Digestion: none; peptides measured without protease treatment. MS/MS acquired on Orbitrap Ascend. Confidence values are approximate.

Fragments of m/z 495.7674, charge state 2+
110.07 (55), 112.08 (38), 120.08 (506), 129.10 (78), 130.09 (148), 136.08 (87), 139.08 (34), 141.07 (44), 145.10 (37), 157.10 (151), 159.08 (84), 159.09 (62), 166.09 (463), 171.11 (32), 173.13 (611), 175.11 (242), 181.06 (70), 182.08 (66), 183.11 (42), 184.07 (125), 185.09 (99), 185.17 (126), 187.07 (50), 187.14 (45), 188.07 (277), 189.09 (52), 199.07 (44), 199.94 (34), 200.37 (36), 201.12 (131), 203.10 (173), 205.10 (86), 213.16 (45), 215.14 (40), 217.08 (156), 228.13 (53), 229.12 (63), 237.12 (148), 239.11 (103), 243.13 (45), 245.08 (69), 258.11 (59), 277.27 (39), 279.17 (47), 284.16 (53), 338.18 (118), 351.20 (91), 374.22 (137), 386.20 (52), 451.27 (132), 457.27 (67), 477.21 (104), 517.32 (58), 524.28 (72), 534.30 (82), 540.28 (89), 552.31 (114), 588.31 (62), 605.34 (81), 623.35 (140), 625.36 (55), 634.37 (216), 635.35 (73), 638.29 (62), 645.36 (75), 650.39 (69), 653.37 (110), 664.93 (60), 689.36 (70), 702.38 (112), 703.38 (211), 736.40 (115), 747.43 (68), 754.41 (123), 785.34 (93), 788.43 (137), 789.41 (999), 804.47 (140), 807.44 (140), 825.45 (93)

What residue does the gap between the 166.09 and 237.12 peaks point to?
The distance between the peaks is 71.03, which fits the residue mass of alanine (A), 71.04.

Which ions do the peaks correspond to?
166.09	y1 +F
237.12	y2 +A
588.31	y5 +HIT
689.36	y6 +T
788.43	y7 +V
203.10	b2 +TT
540.28	b5 +VTH
653.37	b6 +I
754.41	b7 +T
825.45	b8 +A
185.09	b2-H2O
284.16	b3-H2O
635.35	b6-H2O
736.40	b7-H2O
807.44	b8-H2O
175.11	a2
625.36	a6
338.18	int(VTH)
451.27	int(VTHI)
110.07	immonium H
120.08	immonium F

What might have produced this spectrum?
  TTVTHITAF, 0.99

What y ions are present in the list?
y1, y2, y5, y6 and y7.

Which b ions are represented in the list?
b2, b5, b6, b7 and b8.

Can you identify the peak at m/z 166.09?
The ion y1 gives the peak at m/z 166.09; it corresponds to the last residue (F), charge 1+.

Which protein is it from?
Non-lysosomal glucosylceramidase (GBA2, Q9HCG7), residues 345 to 353.